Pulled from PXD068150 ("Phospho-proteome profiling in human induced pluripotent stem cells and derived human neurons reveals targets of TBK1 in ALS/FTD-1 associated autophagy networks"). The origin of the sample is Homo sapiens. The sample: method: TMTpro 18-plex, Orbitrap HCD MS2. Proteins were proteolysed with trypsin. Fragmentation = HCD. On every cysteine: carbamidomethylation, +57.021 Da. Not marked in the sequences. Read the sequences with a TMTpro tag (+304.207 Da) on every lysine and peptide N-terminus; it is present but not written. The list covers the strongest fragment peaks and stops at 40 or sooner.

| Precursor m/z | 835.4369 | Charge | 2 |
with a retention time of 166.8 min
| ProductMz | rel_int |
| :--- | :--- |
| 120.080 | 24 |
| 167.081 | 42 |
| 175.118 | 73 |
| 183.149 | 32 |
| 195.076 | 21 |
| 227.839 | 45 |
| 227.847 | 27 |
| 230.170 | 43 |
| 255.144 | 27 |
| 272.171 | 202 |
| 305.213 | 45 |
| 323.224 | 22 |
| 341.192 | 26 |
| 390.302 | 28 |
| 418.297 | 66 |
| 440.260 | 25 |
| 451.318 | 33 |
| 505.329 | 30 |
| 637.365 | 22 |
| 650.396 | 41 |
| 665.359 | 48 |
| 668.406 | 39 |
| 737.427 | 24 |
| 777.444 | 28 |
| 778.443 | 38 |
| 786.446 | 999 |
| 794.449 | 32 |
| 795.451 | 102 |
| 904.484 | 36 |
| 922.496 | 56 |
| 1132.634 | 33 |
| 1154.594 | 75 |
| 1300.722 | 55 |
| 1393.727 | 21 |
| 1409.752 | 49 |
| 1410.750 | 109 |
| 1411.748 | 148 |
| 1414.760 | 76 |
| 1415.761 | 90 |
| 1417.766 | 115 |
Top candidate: LSCIGSPIVS(+79.97)PR
Reliability: secure
Modifications: phosphorylation on S10 | Calculated mass: 1668.8595 Da | Error: -0.1 ppm | Protein's organism: Homo sapiens | Order taken from the database: G5-S6, P7-I8, V9-S10
Assigned peaks: precursor-H3PO4^2+ = 786.446 | y2 = 272.171 | y11-H3PO4 = 1154.594 | y1 = 175.118 | b1 = 418.297 | b6 = 922.496 | b10-H3PO4 = 1300.722 | b3 = 665.359 | intact tag = 305.213 | y6-H3PO4 = 650.396 | b4 = 778.443 | b6-H2O = 904.484 | b8 = 1132.634 | y8-H3PO4 = 794.449 | b2 = 505.329 | a1 = 390.302 | y2-NH3 = 255.144 | y3-H3PO4 = 341.192 | y4-H3PO4 = 440.260 | y7-H3PO4 = 737.427 | a3 = 637.365